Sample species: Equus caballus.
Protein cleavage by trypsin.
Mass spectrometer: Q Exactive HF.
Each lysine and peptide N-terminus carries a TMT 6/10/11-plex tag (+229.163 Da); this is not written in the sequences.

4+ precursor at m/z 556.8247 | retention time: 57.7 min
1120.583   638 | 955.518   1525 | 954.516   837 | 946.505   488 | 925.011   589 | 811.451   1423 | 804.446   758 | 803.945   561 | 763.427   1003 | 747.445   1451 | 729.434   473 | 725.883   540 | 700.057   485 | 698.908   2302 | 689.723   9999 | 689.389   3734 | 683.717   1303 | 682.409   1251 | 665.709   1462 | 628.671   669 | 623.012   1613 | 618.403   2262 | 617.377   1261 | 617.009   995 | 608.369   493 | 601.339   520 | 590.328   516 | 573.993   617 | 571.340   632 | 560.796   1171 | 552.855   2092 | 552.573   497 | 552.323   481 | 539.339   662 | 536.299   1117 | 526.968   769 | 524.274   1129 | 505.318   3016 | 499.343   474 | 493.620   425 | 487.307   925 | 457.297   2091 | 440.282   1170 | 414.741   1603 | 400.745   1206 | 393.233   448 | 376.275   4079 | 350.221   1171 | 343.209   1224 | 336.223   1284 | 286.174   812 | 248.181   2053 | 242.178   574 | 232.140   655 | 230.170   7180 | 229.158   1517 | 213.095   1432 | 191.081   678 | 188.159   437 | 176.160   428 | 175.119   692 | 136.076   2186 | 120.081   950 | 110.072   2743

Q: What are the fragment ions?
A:
* 376.275 = y1
* 505.318 = y2
* 618.403 = y3
* 747.445 = y4
* 552.855 = y5(2+)
* 617.377 = y6(2+)
* 698.908 = y7(2+)
* 763.427 = y8(2+)
* 229.158 = b2(2+)
* 350.221 = b4(2+)
* 414.741 = b5(2+)
* 1120.583 = b7
* 560.796 = b7(2+)
* 803.945 = b9(2+)
* 536.299 = b9(3+)
* 573.993 = b10(3+)
* 925.011 = b11(2+)
* 617.009 = b11(3+)
* 487.307 = y2-H2O
* 729.434 = y4-H2O
* 608.369 = y6-H2O(2+)
* 440.282 = b2-NH3
* 682.409 = b4-NH3
* 811.451 = b5-NH3
* 552.573 = precursor-NH3(4+)
* 136.076 = Imm-Y
* 230.170 = cleaved tag
* 804.446 = b9(2+) 13C

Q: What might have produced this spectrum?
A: ARIEEYEKELEK
Certainty: 99%
Other possibilities: none

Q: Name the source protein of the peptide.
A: ATP synthase peripheral stalk subunit d (ATP5PD, A0A9L0TAI0), residues 148 to 159.

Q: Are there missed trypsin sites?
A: 2 left uncut: after R2 and K8.

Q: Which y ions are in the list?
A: y1, y2, y3, y4, y5, y6, y7 and y8.